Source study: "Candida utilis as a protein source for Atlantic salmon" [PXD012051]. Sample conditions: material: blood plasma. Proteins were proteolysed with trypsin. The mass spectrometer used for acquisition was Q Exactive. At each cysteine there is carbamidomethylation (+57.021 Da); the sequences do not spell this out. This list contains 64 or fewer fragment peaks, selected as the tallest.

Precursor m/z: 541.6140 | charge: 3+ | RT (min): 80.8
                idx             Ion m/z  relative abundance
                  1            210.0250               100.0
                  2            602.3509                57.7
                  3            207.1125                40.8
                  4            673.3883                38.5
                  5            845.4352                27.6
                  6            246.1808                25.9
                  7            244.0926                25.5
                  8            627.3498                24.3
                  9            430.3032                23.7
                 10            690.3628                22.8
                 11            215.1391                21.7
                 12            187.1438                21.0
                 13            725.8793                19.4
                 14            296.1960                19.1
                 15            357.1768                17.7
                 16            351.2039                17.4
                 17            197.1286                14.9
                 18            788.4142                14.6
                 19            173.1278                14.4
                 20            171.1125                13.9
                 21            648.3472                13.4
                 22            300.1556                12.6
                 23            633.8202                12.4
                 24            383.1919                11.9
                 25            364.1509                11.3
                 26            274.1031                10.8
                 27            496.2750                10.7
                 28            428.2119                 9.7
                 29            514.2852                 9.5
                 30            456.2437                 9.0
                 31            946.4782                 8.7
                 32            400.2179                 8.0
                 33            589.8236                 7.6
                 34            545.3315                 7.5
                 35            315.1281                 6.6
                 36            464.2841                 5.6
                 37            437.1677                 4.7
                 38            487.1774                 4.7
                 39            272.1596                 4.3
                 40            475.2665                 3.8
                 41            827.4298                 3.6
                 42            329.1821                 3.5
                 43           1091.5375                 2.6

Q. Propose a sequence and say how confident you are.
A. LTVAEYTGDAGDALVK
Confidence: firm, 99%
Runners-up: nothing close

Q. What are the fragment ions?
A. [(171.1125, "internal VA"), (187.1438, "a2+"), (197.1286, "b2-H2O+"), (215.1391, "b2+"), (244.0926, "internal GDA"), (246.1808, "y2+"), (272.1596, "internal TVA"), (274.1031, "internal TGD"), (296.1960, "b3-H2O+"), (300.1556, "internal VAE"), (315.1281, "internal AGDA"), (357.1768, "internal GDAL"), (364.1509, "internal AEY"), (430.3032, "y4+"), (437.1677, "internal YTGD"), (496.2750, "b5-H2O+"), (514.2852, "b5+"), (545.3315, "y5+"), (602.3509, "y6+"), (673.3883, "y7+"), (788.4142, "y8+"), (827.4298, "y9-H2O+"), (845.4352, "y9+"), (946.4782, "y10+"), (1091.5375, "y11-H2O+")]

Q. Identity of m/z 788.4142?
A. Ion: y8+. m/z: 788.4142. Corresponds to the last 8 residues (DAGDALVK), charge 1+.

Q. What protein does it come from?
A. Fibrinogen alpha chain isoform X1 (fga, A0A1S3SBW9), residues 620 to 635.